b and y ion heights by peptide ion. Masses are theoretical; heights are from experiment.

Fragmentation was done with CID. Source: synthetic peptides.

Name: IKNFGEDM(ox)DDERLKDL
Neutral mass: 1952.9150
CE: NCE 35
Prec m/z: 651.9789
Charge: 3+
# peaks
[242.186, 5] [b2], [247.129, 2] [y2]
[252.152, 1] [b4 2+], [322.708, 1] [y5 2+]
[345.184, 1] [b6 2+], [356.229, 2] [b3]
[375.224, 1] [y3], [387.229, 10] [y6 2+]
[444.743, 4] [y7 2+], [476.216, 1] [b8 2+]
[488.308, 1] [y4], [502.256, 1] [y8 2+]
[503.298, 2] [b4], [533.729, 1] [b9 2+]
[560.319, 1] [b5], [575.774, 9] [y9 2+]
[591.243, 1] [b10 2+], [633.288, 5] [y10 2+]
[644.409, 2] [y5], [689.362, 2] [b6]
[697.809, 1] [y11 2+], [726.320, 17] [y12 2+]
[773.452, 2] [y6], [790.357, 2] [b13 2+]
[799.854, 20] [y13 2+], [804.389, 4] [b7]
[854.404, 12] [b14 2+], [856.875, 100] [y14 2+]
[888.479, 2] [y7], [911.917, 4] [b15 2+]
[920.923, 11] [y15 2+], [951.424, 1] [b8]
[1003.505, 1] [y8], [1066.451, 1] [b9]
[1150.541, 1] [y9], [1181.478, 3] [b10]
[1265.568, 1] [y10], [1310.521, 1] [b11]
[1394.610, 1] [y11], [1451.632, 1] [y12]
[1466.622, 1] [b12], [1598.700, 1] [y13]
//

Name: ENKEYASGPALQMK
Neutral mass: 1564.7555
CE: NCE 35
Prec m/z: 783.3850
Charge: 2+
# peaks
[244.093, 1] [b2], [278.153, 7] [y2]
[372.188, 6] [b3], [406.212, 13] [y3]
[416.223, 5] [y8 2+], [440.196, 3] [b8 2+]
[501.230, 22] [b4], [519.296, 16] [y4]
[524.241, 5] [b10 2+], [533.273, 4] [y10 2+]
[590.333, 7] [y5], [644.812, 1] [b12 2+]
[661.842, 58] [y12 2+], [664.294, 13] [b5]
[687.386, 29] [y6], [710.332, 9] [b13 2+]
[718.864, 80] [y13 2+], [735.331, 16] [b6]
[744.407, 58] [y7], [822.363, 13] [b7]
[831.439, 84] [y8], [879.384, 4] [b8]
[902.476, 70] [y9], [976.437, 5] [b9]
[1047.474, 8] [b10], [1065.540, 100] [y10]
[1160.558, 14] [b11], [1194.582, 47] [y11]
[1288.617, 9] [b12], [1322.677, 3] [y12]
[1419.657, 6] [b13], [1436.720, 1] [y13]
//

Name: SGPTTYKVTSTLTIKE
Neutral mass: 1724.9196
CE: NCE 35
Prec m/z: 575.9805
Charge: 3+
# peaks
[195.123, 1] [y3 2+], [242.114, 3] [b3]
[276.155, 7] [y2], [302.189, 3] [y5 2+]
[343.161, 9] [b4], [352.713, 1] [y6 2+]
[389.239, 10] [y3], [396.229, 6] [y7 2+]
[417.721, 10] [b8 2+], [444.209, 7] [b5]
[446.753, 10] [y8 2+], [468.245, 19] [b9 2+]
[490.287, 58] [y4], [496.287, 3] [y9 2+]
[511.761, 7] [b10 2+], [560.335, 11] [y10 2+]
[562.285, 10] [b11 2+], [603.371, 26] [y5]
[607.272, 5] [b6], [618.827, 26] [b12 2+]
[641.866, 31] [y11 2+], [669.351, 18] [b13 2+]
[692.390, 29] [y12 2+], [704.419, 16] [y6]
[725.893, 15] [b14 2+], [735.367, 7] [b7]
[742.914, 10] [y13 2+], [789.940, 100] [b15 2+]
[791.440, 53] [y14 2+], [791.451, 53] [y7]
[819.951, 2] [y15 2+], [834.436, 10] [b8]
[892.499, 9] [y8], [935.483, 6] [b9]
[991.567, 1] [y9], [1022.515, 2] [b10]
[1119.662, 1] [y10], [1123.563, 2] [b11]
[1236.647, 1] [b12], [1337.695, 1] [b13]
[1450.779, 3] [b14]
//

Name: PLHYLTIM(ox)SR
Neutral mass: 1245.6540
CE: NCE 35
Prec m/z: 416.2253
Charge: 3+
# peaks
[174.605, 1] [b3 2+], [175.119, 9] [y1]
[205.097, 5] [y3 2+], [211.144, 5] [b2]
[256.137, 8] [b4 2+], [261.639, 17] [y4 2+]
[262.151, 25] [y2], [312.163, 70] [y5 2+]
[312.679, 70] [b5 2+], [348.203, 17] [b3]
[363.203, 37] [b6 2+], [368.705, 7] [y6 2+]
[409.186, 91] [y3], [419.745, 1] [b7 2+]
[450.236, 19] [y7 2+], [493.262, 6] [b8 2+]
[511.266, 46] [b4], [518.766, 8] [y8 2+]
[522.270, 50] [y4], [536.778, 5] [b9 2+]
[575.308, 13] [y9 2+], [623.318, 100] [y5]
[624.350, 50] [b5], [725.398, 21] [b6]
[736.402, 5] [y6], [838.482, 1] [b7]
[899.466, 1] [y7]
//

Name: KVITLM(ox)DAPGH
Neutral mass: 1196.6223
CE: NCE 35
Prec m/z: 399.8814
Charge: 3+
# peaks
[156.077, 19] [y1], [171.131, 1] [b3 2+]
[191.098, 2] [y4 2+], [213.098, 14] [y2]
[221.655, 1] [b4 2+], [228.171, 5] [b2]
[248.611, 6] [y5 2+], [278.197, 2] [b5 2+]
[310.151, 77] [y3], [322.129, 100] [y6 2+]
[341.255, 24] [b3], [351.715, 64] [b6 2+]
[378.671, 54] [y7 2+], [381.188, 26] [y4]
[409.228, 11] [b7 2+], [429.195, 41] [y8 2+]
[442.302, 11] [b4], [444.747, 49] [b8 2+]
[485.737, 15] [y9 2+], [493.273, 2] [b9 2+]
[496.215, 84] [y5], [521.784, 3] [b10 2+]
[535.271, 7] [y10 2+], [555.386, 60] [b5]
[643.250, 12] [y6], [702.422, 3] [b6]
[756.334, 1] [y7], [817.449, 6] [b7]
[857.382, 1] [y8], [888.486, 1] [b8]
//

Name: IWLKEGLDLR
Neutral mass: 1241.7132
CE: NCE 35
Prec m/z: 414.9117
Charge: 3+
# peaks
[175.119, 1] [y1], [202.119, 1] [y3 2+]
[258.661, 1] [y4 2+], [271.178, 1] [b4 2+]
[287.171, 1] [y5 2+], [288.203, 13] [y2]
[300.171, 18] [b2], [335.700, 1] [b5 2+]
[351.693, 1] [y6 2+], [364.211, 1] [b6 2+]
[403.230, 2] [y3], [420.753, 1] [b7 2+]
[472.282, 100] [y8 2+], [478.266, 4] [b8 2+]
[516.314, 1] [y4], [534.808, 1] [b9 2+]
[541.350, 1] [b4], [565.322, 27] [y9 2+]
[573.336, 1] [y5], [670.392, 1] [b5]
[702.378, 3] [y6], [727.414, 1] [b6]
[830.473, 1] [y7], [840.498, 1] [b7]
[943.557, 1] [y8], [955.525, 1] [b8]
[1068.609, 1] [b9]
//

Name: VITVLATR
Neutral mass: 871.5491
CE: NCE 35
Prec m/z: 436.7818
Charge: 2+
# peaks
[175.119, 1] [y1], [213.160, 29] [b2]
[276.167, 6] [y2], [280.182, 1] [y5 2+]
[314.207, 7] [b3], [330.706, 4] [y6 2+]
[347.204, 16] [y3], [387.248, 1] [y7 2+]
[413.276, 8] [b4], [460.288, 18] [y4]
[526.360, 11] [b5], [559.356, 9] [y5]
[597.397, 4] [b6], [660.404, 100] [y6]
[698.445, 1] [b7], [773.488, 1] [y7]
//

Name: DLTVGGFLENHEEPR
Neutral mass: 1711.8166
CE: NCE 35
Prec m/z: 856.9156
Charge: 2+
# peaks
[272.172, 40] [y2], [330.166, 8] [b3]
[401.214, 13] [y3], [429.234, 2] [b4]
[455.704, 1] [y7 2+], [486.256, 3] [b5]
[512.246, 6] [y8 2+], [530.257, 19] [y4]
[543.277, 2] [b6], [585.781, 4] [y9 2+]
[592.291, 1] [b11 2+], [614.291, 10] [y10 2+]
[642.802, 58] [y11 2+], [667.316, 32] [y5]
[690.346, 5] [b7], [692.336, 55] [y12 2+]
[721.333, 3] [b13 2+], [742.860, 70] [y13 2+]
[781.359, 54] [y6], [799.402, 49] [y14 2+]
[803.430, 8] [b8], [910.401, 62] [y7]
[932.472, 6] [b9], [1023.485, 65] [y8]
[1046.515, 4] [b10], [1170.554, 23] [y9]
[1183.574, 13] [b11], [1227.575, 33] [y10]
[1284.597, 100] [y11], [1312.617, 19] [b12]
[1383.665, 14] [y12], [1441.659, 54] [b13]
[1484.713, 4] [y13], [1538.712, 1] [b14]
//

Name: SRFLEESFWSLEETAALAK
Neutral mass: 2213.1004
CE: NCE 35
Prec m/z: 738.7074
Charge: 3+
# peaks
[218.150, 7] [y2], [237.158, 1] [y5 2+]
[244.140, 3] [b2], [317.171, 1] [b5 2+]
[331.234, 19] [y3], [352.203, 1] [y7 2+]
[381.693, 1] [b6 2+], [391.209, 3] [b3]
[402.271, 39] [y4], [416.724, 3] [y8 2+]
[425.209, 2] [b7 2+], [473.266, 41] [y9 2+]
[473.308, 41] [y5], [498.743, 9] [b8 2+]
[504.293, 5] [b4], [516.782, 11] [y10 2+]
[574.356, 41] [y6], [591.783, 21] [b9 2+]
[609.822, 27] [y11 2+], [633.336, 8] [b5]
[635.299, 40] [b10 2+], [683.356, 70] [y12 2+]
[691.841, 58] [b11 2+], [703.398, 74] [y7]
[726.872, 52] [y13 2+], [756.362, 37] [b12 2+]
[762.378, 13] [b6], [791.393, 6] [y14 2+]
[820.883, 46] [b13 2+], [832.441, 100] [y8]
[849.410, 11] [b7], [855.915, 17] [y15 2+]
[871.407, 39] [b14 2+], [906.926, 26] [b15 2+]
[942.444, 59] [b16 2+], [945.525, 32] [y9]
[996.479, 29] [b8], [1032.557, 30] [y10]
[1034.505, 65] [b18 2+], [1182.558, 16] [b9]
[1218.636, 9] [y11], [1269.590, 9] [b10]
[1365.705, 2] [y12], [1382.674, 4] [b11]
[1640.759, 1] [b13]
//

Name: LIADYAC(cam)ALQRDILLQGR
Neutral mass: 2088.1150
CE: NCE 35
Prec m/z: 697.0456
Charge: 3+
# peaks
[227.175, 4] [b2], [232.140, 1] [y2]
[237.145, 1] [y4 2+], [293.687, 1] [y5 2+]
[298.213, 1] [b3], [350.229, 1] [y6 2+]
[360.199, 2] [y3], [413.239, 1] [b4]
[473.283, 6] [y4], [485.793, 2] [y8 2+]
[549.823, 2] [y9 2+], [576.303, 2] [b5]
[586.367, 9] [y5], [606.365, 1] [y10 2+]
[638.329, 2] [b11 2+], [641.883, 2] [y11 2+]
[647.340, 1] [b6], [699.451, 1] [y6]
[721.898, 6] [y12 2+], [752.385, 9] [b13 2+]
[757.417, 11] [y13 2+], [807.371, 1] [b7]
[808.927, 6] [b14 2+], [814.478, 1] [y7]
[838.949, 9] [y14 2+], [865.469, 2] [b15 2+]
[878.408, 1] [b8], [896.462, 13] [y15 2+]
[931.981, 100] [y16 2+], [958.009, 1] [b17 2+]
[988.523, 2] [y17 2+], [991.492, 1] [b9]
[1098.638, 1] [y9], [1119.550, 1] [b10]
[1211.722, 1] [y10], [1275.651, 1] [b11]
[1390.678, 1] [b12], [1503.762, 1] [b13]
[1616.846, 1] [b14]
//

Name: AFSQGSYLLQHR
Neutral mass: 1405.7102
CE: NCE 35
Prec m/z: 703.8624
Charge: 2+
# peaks
[219.113, 4] [b2], [306.145, 4] [b3]
[312.178, 28] [y2], [415.238, 2] [y6 2+]
[434.203, 2] [b4], [440.236, 57] [y3]
[458.754, 2] [y7 2+], [487.264, 9] [y8 2+]
[491.225, 5] [b5], [551.294, 18] [y9 2+]
[553.320, 61] [y4], [578.257, 4] [b6]
[594.810, 100] [y10 2+], [666.405, 45] [y5]
[668.344, 14] [y11 2+], [741.320, 5] [b7]
[829.468, 43] [y6], [854.404, 10] [b8]
[916.500, 34] [y7], [967.488, 12] [b9]
[973.521, 94] [y8], [1095.547, 10] [b10]
[1101.580, 13] [y9], [1188.612, 17] [y10]
[1232.606, 17] [b11]
//

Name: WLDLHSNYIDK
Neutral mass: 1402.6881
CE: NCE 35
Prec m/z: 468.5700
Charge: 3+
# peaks
[147.113, 4] [y1], [188.116, 1] [y3 2+]
[262.140, 3] [y2], [300.171, 9] [b2]
[333.174, 2] [b5 2+], [370.185, 4] [y6 2+]
[375.224, 6] [y3], [415.198, 13] [b3]
[438.714, 9] [y7 2+], [495.256, 86] [y8 2+]
[515.243, 4] [b8 2+], [528.282, 5] [b4]
[538.287, 3] [y4], [552.770, 92] [y9 2+]
[571.785, 5] [b9 2+], [609.312, 100] [y10 2+]
[629.299, 8] [b10 2+], [652.330, 13] [y5]
[665.341, 2] [b5], [739.362, 12] [y6]
[752.373, 1] [b6], [866.416, 1] [b7]
[876.421, 1] [y7], [989.505, 1] [y8]
[1029.479, 1] [b8]
//

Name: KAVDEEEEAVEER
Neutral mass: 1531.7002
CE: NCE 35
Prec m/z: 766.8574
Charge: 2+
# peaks
[299.208, 11] [b3], [304.162, 39] [y2]
[401.185, 1] [b7 2+], [414.235, 38] [b4]
[431.201, 1] [y7 2+], [433.204, 26] [y3]
[495.722, 1] [y8 2+], [501.225, 1] [b9 2+]
[532.273, 21] [y4], [543.277, 11] [b5]
[550.759, 1] [b10 2+], [560.244, 1] [y9 2+]
[603.310, 50] [y5], [615.280, 1] [b11 2+]
[667.291, 1] [y11 2+], [672.320, 19] [b6]
[679.802, 1] [b12 2+], [732.352, 42] [y6]
[801.362, 15] [b7], [861.395, 54] [y7]
[930.405, 19] [b8], [990.437, 60] [y8]
[1001.442, 15] [b9], [1100.511, 29] [b10]
[1119.480, 100] [y9], [1229.553, 38] [b11]
[1234.507, 75] [y10], [1333.575, 58] [y11]
[1358.596, 12] [b12], [1404.613, 53] [y12]
//

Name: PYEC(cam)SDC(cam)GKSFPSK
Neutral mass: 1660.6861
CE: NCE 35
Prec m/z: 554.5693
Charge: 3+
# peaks
[166.102, 1] [y3 2+], [234.145, 6] [y2]
[239.637, 1] [y4 2+], [261.123, 15] [b2]
[283.153, 1] [y5 2+], [331.198, 14] [y3]
[347.200, 1] [y6 2+], [375.711, 2] [y7 2+]
[390.166, 9] [b3], [455.726, 53] [y8 2+]
[478.266, 5] [y4], [513.240, 3] [y9 2+]
[550.197, 1] [b4], [565.298, 9] [y5]
[592.721, 2] [b10 2+], [636.771, 24] [y11 2+]
[637.229, 20] [b5], [666.255, 4] [b11 2+]
[693.393, 8] [y6], [701.292, 100] [y12 2+]
[714.782, 2] [b12 2+], [750.414, 6] [y7]
[752.256, 20] [b6], [758.298, 2] [b13 2+]
[782.824, 80] [y13 2+], [910.445, 5] [y8]
[912.286, 2] [b7], [969.308, 1] [b8]
[1025.472, 1] [y9], [1097.403, 1] [b9]
[1112.504, 3] [y10], [1184.435, 1] [b10]
[1272.535, 1] [y11], [1331.503, 1] [b11]
[1401.577, 1] [y12], [1428.556, 1] [b12]
//